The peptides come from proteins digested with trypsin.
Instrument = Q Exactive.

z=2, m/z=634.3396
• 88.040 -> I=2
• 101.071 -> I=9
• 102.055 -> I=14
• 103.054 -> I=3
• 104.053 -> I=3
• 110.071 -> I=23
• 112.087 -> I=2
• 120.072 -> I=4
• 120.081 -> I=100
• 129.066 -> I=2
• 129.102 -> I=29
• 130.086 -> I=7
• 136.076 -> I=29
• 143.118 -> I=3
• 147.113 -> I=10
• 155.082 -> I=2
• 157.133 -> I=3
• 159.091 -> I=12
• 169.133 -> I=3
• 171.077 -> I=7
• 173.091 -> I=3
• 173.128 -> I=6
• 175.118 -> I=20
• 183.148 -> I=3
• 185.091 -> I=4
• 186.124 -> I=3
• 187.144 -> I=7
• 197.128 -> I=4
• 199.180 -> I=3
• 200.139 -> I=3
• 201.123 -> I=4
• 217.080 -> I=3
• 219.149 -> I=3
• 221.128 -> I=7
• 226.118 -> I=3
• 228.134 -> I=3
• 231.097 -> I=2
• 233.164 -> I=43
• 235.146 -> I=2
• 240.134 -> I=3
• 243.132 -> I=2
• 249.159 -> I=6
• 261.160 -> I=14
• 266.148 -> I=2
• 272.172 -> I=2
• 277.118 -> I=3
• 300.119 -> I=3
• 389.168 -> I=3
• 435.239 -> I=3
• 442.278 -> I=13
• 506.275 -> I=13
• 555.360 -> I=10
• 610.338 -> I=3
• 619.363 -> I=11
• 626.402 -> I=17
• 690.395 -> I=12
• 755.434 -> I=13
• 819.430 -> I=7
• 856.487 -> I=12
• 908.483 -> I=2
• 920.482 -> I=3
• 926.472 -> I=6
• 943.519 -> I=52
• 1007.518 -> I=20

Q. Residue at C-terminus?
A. The residue is arginine (R).

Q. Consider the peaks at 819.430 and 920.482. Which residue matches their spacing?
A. That is a gap of 101.052, so it matches threonine (T) (residue mass 101.048).

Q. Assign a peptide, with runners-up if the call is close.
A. FLSTEAIAIM[Oxidation]R (firm, 99%)

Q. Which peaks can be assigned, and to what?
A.
175.12	y1 +R
435.24	y3 +IM[Oxidation]
506.28	y4 +A
619.36	y5 +I
690.40	y6 +A
819.43	y7 +E
920.48	y8 +T
1007.52	y9 +S
261.16	b2 +FL
442.28	y4-CH4SO
555.36	y5-CH4SO
626.40	y6-CH4SO
856.49	y8-CH4SO
943.52	y9-CH4SO
233.16	a2
389.17	internal STEA
102.06	Imm-E
104.05	Imm-M
112.09	Imm-R-NH3
120.08	Imm-F

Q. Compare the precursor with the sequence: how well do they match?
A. The calculated value is m/z 634.3394, and the resulting error is +0.3 ppm.

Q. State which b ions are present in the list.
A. b2.

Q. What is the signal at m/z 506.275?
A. Identity of m/z 506.275: y4 - the last 4 residues (AIMR), charge 1+.